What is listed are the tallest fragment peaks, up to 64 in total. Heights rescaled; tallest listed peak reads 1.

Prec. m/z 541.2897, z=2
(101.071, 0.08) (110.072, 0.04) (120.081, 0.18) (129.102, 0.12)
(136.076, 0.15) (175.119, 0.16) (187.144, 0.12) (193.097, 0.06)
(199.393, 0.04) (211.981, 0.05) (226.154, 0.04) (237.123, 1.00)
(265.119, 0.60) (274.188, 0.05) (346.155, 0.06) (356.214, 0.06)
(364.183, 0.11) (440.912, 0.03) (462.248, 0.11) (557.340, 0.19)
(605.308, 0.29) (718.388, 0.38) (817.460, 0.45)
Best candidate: TYVIE(+14.02)VMGR
Estimated probability: 0.90
Molecular formula: C48H80N12O14S; Monoisotopic mass: 1080.5638 Da; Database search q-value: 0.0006; Protein's organism: Bacillus subtilis; Precursor neutral mass: 1080.565 Da; Residues the ladder does not order: T1-Y2, V6-G8
Fragment assignments:
y1	175.119
y4	462.248
y5	605.308
y6	718.388
y7	817.460
b2	265.119
b3	364.183
y3-NH3	346.155
a2	237.123
imm Y	136.076

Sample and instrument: Biological source: Bacillus subtilis subsp. subtilis str. 168. The sample: strain: 168. Enzyme used for proteolysis: trypsin. The mass spectrometer used for acquisition was Q Exactive.